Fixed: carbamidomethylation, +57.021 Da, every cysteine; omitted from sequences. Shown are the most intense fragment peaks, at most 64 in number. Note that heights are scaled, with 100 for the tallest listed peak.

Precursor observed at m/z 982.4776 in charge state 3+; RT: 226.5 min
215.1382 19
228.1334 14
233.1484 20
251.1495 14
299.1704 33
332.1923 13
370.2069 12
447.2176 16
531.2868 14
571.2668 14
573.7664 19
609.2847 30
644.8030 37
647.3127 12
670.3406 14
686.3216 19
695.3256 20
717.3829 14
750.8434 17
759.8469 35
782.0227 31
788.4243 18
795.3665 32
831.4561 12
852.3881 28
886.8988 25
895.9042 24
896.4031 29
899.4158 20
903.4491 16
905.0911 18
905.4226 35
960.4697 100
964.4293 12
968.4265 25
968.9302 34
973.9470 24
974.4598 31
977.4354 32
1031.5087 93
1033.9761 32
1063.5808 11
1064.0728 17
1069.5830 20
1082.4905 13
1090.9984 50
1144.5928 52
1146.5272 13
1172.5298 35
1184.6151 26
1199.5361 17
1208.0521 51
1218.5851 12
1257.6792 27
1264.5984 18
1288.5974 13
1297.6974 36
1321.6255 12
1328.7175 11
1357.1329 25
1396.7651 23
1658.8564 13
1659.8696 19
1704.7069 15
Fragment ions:
* 215.14 = y2-H2O
* 228.13 = IN internal
* 233.15 = y2
* 251.15 = b2
* 299.17 = AIN internal
* 370.21 = AINA internal
* 573.77 = b11++
* 609.28 = b12++
* 644.80 = b13++
* 686.32 = b14-H2O++
* 695.33 = b14++
* 750.84 = b15-H2O++
* 759.85 = b15++
* 795.37 = b16++
* 852.39 = b17++
* 886.90 = b18-H2O++
* 895.90 = b18++
* 896.40 = b18++ isotope
* 968.43 = b19-H2O++
* 968.93 = b19-NH3++
* 977.44 = b19++
* 1033.98 = b20++
* 1082.49 = b21-NH3++
* 1091.00 = b21++
* 1146.53 = b11
* 1172.53 = b22++
* 1208.05 = b23++
* 1264.60 = b24++
* 1288.60 = b13
* 1357.13 = b26++
Candidate: HIQSNHGLSGDAATEANSYINYAINALT, 90%
Modifications: none
Share of listed intensity explained: 48%
Cleavages seen: 16 of 27
Observed mass: 2944.411 Da

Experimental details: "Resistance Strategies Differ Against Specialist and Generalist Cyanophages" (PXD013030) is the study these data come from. Experimental condition: organism: Synechococcus; treatment: cyanophage infection. Enzyme used for proteolysis: trypsin. MS2 spectra: HCD, acquired on Q Exactive.